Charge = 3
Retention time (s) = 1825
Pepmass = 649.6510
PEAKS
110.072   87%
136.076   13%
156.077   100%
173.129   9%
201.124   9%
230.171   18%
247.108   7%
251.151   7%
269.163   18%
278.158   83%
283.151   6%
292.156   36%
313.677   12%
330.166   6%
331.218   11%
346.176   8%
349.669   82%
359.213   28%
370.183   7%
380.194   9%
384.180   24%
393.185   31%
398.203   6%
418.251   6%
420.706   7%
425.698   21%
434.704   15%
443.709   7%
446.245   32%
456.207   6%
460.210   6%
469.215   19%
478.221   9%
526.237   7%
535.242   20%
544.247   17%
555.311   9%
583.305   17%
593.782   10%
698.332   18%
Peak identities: 156.077 is y_1; 269.163 is y_2; 398.203 is y_3; 359.213 is b_1; 446.245 is b_2; 583.305 is b_3; 292.156 is b_3^2; 698.332 is b_4; 349.669 is b_4^2; 393.185 is b_5^2; 443.709 is b_6^2; 544.247 is b_8^2; 593.782 is b_9^2; 251.151 is y_2-18; 380.194 is y_3-18; 283.151 is b_3-18^2; 384.180 is b_5-18^2; 434.704 is b_6-18^2; 478.221 is b_7-18^2; 535.242 is b_8-18^2; 331.218 is a_1; 418.251 is a_2; 555.311 is a_3; 173.129 is int. TV-28; 201.124 is int. TV; 330.166 is int. TVE; 110.072 is Imm-H; 136.076 is Imm-Y; 230.171 is intact tag
ID: (tmt)-ESHDSTSNVYTVELH [confident]
Modified residues: a TMT 6/10/11-plex tag on the N-terminus
Elemental formula: C80[13C]4H128N21[15N]O31
Calculated monoisotopic mass: 1945.9220 Da
Share of listed intensity explained: 78%
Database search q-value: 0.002
From protein: Myosin-binding protein C, fast-type (Mybpc2, Q5XKE0)
Residues: 104-118
Organism: Mus musculus
Neutral mass: 1945.931 Da
Stretches of unproven order: S7-N8, Y10-V12

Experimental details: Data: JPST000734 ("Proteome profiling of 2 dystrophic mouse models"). Organism(s): Mus musculus. The sample: strain: C57BL/6 background; material: tibialis anterior muscle; health: mixed: healthy and Duchenne muscular dystrophy models; time: 80 weeks of age; multiplexed genotypes: wild type, mdx, mdx52 (3 mice each); fraction: IEF fraction 44. The digest was prepared with trypsin. The measurements used Q Exactive as the mass spectrometer and HCD for fragmentation.